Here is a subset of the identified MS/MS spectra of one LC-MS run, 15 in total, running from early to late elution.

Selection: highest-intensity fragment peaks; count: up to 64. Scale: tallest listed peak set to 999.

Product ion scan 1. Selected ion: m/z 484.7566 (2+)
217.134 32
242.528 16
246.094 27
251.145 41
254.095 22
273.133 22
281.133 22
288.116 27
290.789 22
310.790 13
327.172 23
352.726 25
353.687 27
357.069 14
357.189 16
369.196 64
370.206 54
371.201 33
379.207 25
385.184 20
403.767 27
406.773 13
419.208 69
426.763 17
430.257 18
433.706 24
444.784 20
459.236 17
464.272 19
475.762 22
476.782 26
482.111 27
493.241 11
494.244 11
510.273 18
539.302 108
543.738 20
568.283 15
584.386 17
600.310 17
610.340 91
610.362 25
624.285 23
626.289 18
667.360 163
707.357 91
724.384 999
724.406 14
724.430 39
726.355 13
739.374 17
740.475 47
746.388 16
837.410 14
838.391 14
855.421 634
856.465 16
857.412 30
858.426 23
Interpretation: IMGGAGLHGR
Match confidence: 0.99
Ions assigned: 369.196: y3 | 539.302: y5 | 610.340: y6 | 667.360: y7 | 724.384: y8 | 855.421: y9 | 600.310: b7 | 464.272: y4-H2O | 707.357: y8-NH3 | 838.391: y9-NH3 | 217.134: a2 | 379.207: AGLH internal

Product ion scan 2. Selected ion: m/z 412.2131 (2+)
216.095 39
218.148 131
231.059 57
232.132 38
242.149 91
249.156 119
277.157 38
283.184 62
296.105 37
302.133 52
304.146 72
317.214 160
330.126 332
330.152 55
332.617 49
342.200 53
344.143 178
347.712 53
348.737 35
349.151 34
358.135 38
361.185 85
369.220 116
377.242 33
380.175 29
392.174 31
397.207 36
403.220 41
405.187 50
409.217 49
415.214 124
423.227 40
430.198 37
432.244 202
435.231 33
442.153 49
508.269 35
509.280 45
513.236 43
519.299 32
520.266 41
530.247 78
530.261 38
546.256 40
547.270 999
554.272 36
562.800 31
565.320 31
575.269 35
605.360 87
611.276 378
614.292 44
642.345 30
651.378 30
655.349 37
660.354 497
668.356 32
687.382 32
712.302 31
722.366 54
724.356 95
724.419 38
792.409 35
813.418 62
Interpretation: YIDDVAK
Match confidence: 0.98
Ions assigned: 218.148: y2 | 317.214: y3 | 432.244: y4 | 547.270: y5 | 660.354: y6 | 277.157: b2 | 392.174: b3 | 415.214: y4-NH3 | 530.247: y5-NH3 | 642.345: y6-H2O | 249.156: a2 | 231.059: DD internal | 330.126: DDV internal | 344.143: IDD internal

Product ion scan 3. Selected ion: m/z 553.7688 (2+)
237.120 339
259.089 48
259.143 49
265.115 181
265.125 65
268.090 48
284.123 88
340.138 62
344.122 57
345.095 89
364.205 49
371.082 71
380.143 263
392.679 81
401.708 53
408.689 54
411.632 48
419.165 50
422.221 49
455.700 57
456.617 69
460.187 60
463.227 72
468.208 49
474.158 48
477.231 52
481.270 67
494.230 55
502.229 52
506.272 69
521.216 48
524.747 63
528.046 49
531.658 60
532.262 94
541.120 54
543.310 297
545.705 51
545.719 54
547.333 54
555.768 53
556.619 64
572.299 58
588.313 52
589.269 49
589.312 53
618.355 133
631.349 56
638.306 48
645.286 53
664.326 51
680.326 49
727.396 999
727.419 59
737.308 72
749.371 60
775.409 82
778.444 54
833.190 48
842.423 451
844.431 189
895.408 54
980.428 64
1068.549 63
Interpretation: TYDPSPGLEK
Match confidence: 0.90
Ions assigned: 543.310: y5 | 727.396: y7 | 364.205: y7(2+) | 842.423: y8 | 265.115: b2 | 380.143: b3 | 237.120: a2

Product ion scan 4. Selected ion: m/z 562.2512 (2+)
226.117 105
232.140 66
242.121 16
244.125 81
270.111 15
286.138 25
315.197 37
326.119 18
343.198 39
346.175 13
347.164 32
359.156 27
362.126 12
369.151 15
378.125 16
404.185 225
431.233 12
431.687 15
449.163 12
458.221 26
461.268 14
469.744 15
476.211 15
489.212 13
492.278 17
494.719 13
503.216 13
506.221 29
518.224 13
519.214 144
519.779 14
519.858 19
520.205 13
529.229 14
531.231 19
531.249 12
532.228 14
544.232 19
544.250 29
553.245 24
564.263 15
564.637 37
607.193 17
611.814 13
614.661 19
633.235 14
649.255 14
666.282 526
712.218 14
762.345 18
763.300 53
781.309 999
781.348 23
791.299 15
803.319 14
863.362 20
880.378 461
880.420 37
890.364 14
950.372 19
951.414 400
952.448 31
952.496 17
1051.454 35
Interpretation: ATAVDFDGDGR
Match confidence: 0.99
Ions assigned: 232.140: y2 | 347.164: y3 | 404.185: y4 | 519.214: y5 | 666.282: y6 | 781.309: y7 | 880.378: y8 | 951.414: y9 | 476.211: y9(2+) | 343.198: b4 | 458.221: b5 | 649.255: y6-NH3 | 763.300: y7-H2O | 431.687: y8-H2O(2+) | 518.224: y10-NH3(2+) | 226.117: b3-H2O | 553.245: prec-H2O(2+) | 286.138: AVD internal

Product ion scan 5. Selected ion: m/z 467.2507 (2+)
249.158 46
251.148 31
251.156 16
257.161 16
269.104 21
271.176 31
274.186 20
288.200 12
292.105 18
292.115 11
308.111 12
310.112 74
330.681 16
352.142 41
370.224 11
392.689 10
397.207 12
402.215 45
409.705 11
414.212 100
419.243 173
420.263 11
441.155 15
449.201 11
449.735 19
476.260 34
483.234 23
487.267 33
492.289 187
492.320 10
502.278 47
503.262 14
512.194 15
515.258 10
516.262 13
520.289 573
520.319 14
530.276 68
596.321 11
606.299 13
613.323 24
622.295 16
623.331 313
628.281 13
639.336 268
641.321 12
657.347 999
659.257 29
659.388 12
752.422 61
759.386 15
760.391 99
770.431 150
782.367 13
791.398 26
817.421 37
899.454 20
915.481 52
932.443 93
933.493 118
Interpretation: YLHTMIR
Match confidence: 0.99
Ions assigned: 288.200: y2 | 419.243: y3 | 520.289: y4 | 657.347: y5 | 770.431: y6 | 414.212: b3 | 515.258: b4 | 759.386: b6 | 271.176: y2-NH3 | 402.215: y3-NH3 | 502.278: y4-H2O | 503.262: y4-NH3 | 639.336: y5-H2O | 752.422: y6-H2O | 249.158: a2 | 487.267: a4 | 933.493: prec | 251.148: LH internal | 483.234: LHTM internal
Likely interfering peptide: DGHMAFVR (2+, m/z 466.72): 274.186: y2 | 310.112: b3 | 441.155: b4 | 492.289: y4 | 512.194: b5 | 623.331: y5 | 659.257: b6 | 760.391: y6

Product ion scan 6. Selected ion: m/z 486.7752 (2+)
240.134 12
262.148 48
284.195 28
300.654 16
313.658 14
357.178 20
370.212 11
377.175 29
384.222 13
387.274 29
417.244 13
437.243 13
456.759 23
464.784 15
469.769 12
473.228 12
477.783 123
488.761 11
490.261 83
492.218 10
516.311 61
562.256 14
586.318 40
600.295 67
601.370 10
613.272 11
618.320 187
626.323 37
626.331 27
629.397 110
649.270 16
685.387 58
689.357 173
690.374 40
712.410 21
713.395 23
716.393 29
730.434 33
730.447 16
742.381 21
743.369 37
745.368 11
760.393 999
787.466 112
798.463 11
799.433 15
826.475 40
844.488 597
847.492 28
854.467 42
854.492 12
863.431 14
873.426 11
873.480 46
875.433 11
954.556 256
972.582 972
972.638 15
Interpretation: VIAAQLDSR
Match confidence: 0.99
Ions assigned: 262.148: y2 | 377.175: y3 | 490.261: y4 | 618.320: y5 | 689.357: y6 | 760.393: y7 | 873.480: y8 | 437.243: y8(2+) | 284.195: b3 | 473.228: y4-NH3 | 300.654: y5-H2O(2+) | 742.381: y7-H2O | 743.369: y7-NH3 | 357.178: QLD internal | 384.222: IAAQ internal
Likely interfering peptide: KGGTLEVIR (2+, m/z 486.79): 387.274: y3 | 516.311: y4 | 586.318: b6 | 629.397: y5 | 685.387: b7 | 730.447: y6 | 787.466: y7 | 844.488: y8

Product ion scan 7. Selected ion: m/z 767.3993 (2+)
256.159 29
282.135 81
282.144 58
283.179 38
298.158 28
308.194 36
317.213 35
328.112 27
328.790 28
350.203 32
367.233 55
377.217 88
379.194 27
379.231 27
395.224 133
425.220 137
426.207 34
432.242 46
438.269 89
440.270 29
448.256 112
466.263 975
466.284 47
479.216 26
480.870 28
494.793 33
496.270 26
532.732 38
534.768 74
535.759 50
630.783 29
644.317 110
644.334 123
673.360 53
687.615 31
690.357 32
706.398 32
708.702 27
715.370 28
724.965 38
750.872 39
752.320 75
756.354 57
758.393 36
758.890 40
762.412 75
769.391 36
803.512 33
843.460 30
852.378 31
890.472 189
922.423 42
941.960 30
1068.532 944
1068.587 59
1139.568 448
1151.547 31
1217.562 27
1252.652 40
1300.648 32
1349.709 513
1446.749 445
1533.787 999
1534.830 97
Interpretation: SPPLAPQAQPDDVAK
Match confidence: 0.99
Ions assigned: 317.213: y3 | 432.242: y4 | 644.317: y6 | 1068.532: y10 | 534.768: y10(2+) | 1139.568: y11 | 1252.652: y12 | 1349.709: y13 | 1446.749: y14 | 282.144: b3 | 395.224: b4 | 466.263: b5 | 762.412: b8 | 890.472: b9 | 1217.562: b12 | 715.370: y14-NH3(2+) | 377.217: b4-H2O | 448.256: b5-H2O | 673.360: b7-H2O | 367.233: a4 | 438.269: a5 | 758.393: prec-H2O(2+) | 758.890: prec-NH3(2+) | 1533.787: prec | 308.194: PPL internal | 328.112: PDD internal | 379.231: PPLA internal

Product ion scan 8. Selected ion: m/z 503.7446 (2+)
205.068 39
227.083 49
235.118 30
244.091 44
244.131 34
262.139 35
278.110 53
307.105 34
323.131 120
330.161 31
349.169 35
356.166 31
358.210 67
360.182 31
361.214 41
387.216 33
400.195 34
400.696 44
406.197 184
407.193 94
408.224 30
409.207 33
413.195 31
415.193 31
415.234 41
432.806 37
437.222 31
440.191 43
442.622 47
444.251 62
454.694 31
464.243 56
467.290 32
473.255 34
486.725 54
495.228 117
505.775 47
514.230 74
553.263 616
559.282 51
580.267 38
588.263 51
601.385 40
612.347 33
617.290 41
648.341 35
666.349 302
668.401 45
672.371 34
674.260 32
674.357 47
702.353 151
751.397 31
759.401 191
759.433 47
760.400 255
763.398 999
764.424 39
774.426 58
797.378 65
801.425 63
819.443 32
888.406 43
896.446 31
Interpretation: ENPLFGSDK
Match confidence: 0.99
Ions assigned: 262.139: y2 | 349.169: y3 | 406.197: y4 | 553.263: y5 | 666.349: y6 | 763.398: y7 | 244.091: b2 | 244.131: y2-H2O | 648.341: y6-H2O | 323.131: b3-H2O | 495.228: prec-NH3(2+) | 358.210: PLF internal | 415.234: PLFG internal | 617.290: PLFGSD internal

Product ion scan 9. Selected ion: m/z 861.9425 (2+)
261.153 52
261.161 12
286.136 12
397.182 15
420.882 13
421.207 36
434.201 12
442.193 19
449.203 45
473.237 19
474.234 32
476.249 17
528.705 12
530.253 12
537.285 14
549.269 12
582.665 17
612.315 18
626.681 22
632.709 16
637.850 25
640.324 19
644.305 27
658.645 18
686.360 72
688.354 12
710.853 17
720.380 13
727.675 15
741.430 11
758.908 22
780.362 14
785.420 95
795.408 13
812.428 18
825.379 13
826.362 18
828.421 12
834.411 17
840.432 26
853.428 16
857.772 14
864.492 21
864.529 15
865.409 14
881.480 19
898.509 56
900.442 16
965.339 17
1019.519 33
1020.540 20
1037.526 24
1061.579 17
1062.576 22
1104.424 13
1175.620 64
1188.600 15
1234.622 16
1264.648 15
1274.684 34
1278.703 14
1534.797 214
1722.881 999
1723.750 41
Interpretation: TSPYVNYLVGRPDNK
Match confidence: 0.99
Ions assigned: 261.153: y2 | 473.237: y4 | 686.360: y6 | 785.420: y7 | 898.509: y8 | 1061.579: y9 | 1175.620: y10 | 1274.684: y11 | 637.850: y11(2+) | 1534.797: y13 | 286.136: b3 | 449.203: b4 | 825.379: b7 | 1037.526: b9 | 612.315: y5-NH3 | 881.480: y8-NH3 | 710.853: y12-NH3(2+) | 758.908: y13-H2O(2+) | 530.253: b5-H2O | 644.305: b6-H2O | 1019.519: b9-H2O | 421.207: a4 | 853.428: prec-NH3(2+) | 1722.881: prec | 474.234: PYVN internal | 1062.576: y9 M+1

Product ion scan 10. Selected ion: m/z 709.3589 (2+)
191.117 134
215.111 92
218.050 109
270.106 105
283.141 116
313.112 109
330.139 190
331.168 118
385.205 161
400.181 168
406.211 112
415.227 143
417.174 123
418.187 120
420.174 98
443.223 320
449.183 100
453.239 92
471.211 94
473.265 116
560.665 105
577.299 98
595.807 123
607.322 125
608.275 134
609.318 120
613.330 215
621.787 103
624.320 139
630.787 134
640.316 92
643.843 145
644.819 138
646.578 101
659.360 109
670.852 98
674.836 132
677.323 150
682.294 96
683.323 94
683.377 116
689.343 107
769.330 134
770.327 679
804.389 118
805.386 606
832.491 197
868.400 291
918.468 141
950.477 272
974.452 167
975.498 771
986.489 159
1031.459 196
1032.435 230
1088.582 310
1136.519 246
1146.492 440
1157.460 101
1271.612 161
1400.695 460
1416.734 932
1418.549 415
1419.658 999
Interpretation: NSQLGLGDVQMAGK
Match confidence: 0.90
Ions assigned: 406.211: y4 | 805.386: y8 | 918.468: y9 | 975.498: y10 | 1088.582: y11 | 330.139: b3 | 443.223: b4 | 613.330: b6 | 1271.612: b13 | 313.112: b3-NH3 | 415.227: a4 | 400.181: GDVQ internal
Likely interfering peptide: VGLDYVSC[+57.0215]SPYR (2+, m/z 708.33): 385.205: b4 | 682.294: y5 | 769.330: y6 | 868.400: y7 | 1031.459: y8 | 1146.492: y9

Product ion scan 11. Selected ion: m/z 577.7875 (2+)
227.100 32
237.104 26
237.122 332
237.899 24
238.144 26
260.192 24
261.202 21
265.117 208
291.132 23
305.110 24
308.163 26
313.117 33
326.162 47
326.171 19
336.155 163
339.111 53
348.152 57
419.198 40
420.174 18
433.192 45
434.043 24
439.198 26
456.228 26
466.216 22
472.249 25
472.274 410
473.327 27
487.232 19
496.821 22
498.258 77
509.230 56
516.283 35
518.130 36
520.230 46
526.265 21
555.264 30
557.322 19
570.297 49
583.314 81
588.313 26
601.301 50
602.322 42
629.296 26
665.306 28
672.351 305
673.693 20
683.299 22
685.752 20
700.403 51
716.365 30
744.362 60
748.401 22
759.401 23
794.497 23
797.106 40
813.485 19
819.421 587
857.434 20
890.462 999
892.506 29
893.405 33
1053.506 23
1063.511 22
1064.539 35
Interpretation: TYAFAEPDIK
Match confidence: 0.99
Ions assigned: 260.192: y2 | 472.274: y4 | 672.351: y6 | 819.421: y7 | 890.462: y8 | 1053.506: y9 | 265.117: b2 | 336.155: b3 | 683.299: b6 | 583.314: y5-H2O | 237.122: a2 | 308.163: a3 | 227.100: EP internal | 326.171: PDI internal | 348.152: FAE internal

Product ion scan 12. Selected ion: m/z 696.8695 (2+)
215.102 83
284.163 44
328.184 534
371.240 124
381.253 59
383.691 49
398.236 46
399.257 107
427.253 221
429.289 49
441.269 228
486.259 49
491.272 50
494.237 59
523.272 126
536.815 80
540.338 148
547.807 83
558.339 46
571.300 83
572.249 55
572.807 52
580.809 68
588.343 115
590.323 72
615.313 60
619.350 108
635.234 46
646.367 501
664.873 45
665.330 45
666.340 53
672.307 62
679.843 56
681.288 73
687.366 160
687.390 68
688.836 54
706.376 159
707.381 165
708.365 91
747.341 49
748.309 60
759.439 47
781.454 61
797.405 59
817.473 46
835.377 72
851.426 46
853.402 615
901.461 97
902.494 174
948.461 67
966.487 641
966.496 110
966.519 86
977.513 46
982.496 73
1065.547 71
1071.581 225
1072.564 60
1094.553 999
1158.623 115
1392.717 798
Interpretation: VDLVLM[+15.9949]SAGGSISK
Match confidence: 0.90
Ions assigned: 619.350: y7 | 706.376: y8 | 853.402: y9 | 966.496: y10 | 1065.547: y11 | 215.102: b2 | 328.184: b3 | 427.253: b4 | 540.338: b5 | 687.366: b6 | 902.494: y10-CH4SO | 399.257: a4 | 664.873: prec-CH4SO(2+) | 441.269: DLVL internal

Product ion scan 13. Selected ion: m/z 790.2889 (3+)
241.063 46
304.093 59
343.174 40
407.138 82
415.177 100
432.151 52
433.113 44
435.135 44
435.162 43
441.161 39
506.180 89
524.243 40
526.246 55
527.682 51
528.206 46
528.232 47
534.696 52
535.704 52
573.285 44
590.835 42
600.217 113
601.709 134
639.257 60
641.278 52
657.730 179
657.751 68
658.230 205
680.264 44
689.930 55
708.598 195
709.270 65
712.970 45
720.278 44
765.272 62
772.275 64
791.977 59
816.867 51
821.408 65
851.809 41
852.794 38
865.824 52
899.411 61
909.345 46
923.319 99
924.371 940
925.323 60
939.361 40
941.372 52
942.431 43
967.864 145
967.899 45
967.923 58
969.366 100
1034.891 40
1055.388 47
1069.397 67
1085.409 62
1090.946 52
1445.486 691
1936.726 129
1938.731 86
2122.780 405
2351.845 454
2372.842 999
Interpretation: DMGMGNMHHGMDMPGMDMSMR
Match confidence: 0.99
Ions assigned: 639.257: y5 | 924.371: y8 | 528.206: y9(2+) | 939.361: y16(2+) | 967.864: y17(2+) | 2122.780: y19 | 304.093: b3 | 435.135: b4 | 506.180: b9(2+) | 534.696: b10(2+) | 600.217: b11(2+) | 657.730: b12(2+) | 1445.486: b13 | 923.319: b17(2+) | 407.138: a4 | 658.230: b12(2+) M+1

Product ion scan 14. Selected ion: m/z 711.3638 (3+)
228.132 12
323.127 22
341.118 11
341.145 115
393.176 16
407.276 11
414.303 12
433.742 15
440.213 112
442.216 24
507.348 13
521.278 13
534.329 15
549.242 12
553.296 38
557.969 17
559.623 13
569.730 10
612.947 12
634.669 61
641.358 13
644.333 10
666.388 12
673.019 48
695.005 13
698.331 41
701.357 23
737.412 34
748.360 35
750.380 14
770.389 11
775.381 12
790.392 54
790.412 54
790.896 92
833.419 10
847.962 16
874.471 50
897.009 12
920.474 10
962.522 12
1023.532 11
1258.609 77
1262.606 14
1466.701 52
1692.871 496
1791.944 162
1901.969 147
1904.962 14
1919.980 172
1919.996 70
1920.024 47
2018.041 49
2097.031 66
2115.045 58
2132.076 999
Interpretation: DPQVLIAHPDQGINGIADMK
Match confidence: 0.90
Ions assigned: 393.176: y3 | 748.360: y7 | 1258.609: y12 | 698.331: y13(2+) | 1466.701: y14 | 790.392: y15(2+) | 1692.871: y16 | 1791.944: y17 | 1919.996: y18 | 673.019: y19(3+) | 341.145: b3 | 440.213: b4 | 553.296: b5 | 666.388: b6 | 737.412: b7 | 874.471: b8 | 1901.969: y18-H2O | 2132.076: prec | 228.132: QV internal | 790.896: y15(2+) M+1

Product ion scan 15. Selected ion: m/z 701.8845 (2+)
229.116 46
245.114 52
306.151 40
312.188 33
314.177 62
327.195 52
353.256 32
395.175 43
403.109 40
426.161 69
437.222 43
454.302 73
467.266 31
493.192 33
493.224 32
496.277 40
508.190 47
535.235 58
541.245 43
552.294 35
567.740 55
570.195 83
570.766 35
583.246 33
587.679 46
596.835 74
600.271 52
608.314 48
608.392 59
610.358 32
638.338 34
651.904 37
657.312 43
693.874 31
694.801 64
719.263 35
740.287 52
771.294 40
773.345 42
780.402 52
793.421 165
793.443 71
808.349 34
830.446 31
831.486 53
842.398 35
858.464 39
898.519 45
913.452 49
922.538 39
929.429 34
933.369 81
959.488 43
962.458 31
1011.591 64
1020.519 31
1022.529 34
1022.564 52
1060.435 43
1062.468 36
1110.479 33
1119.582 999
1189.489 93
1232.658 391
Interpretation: AVLPTGASVVAFDR
Match confidence: 0.90
Ions assigned: 793.421: y7 | 1022.529: y10 | 1119.582: y11 | 1232.658: y12 | 610.358: b7

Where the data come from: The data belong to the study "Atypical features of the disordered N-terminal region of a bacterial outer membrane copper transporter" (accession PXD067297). Sample species: Caulobacter vibrioides NA1000. Sample conditions: strain: NA1000; medium: PYE. Protein digestion was performed with trypsin. Measured on timsTOF Pro.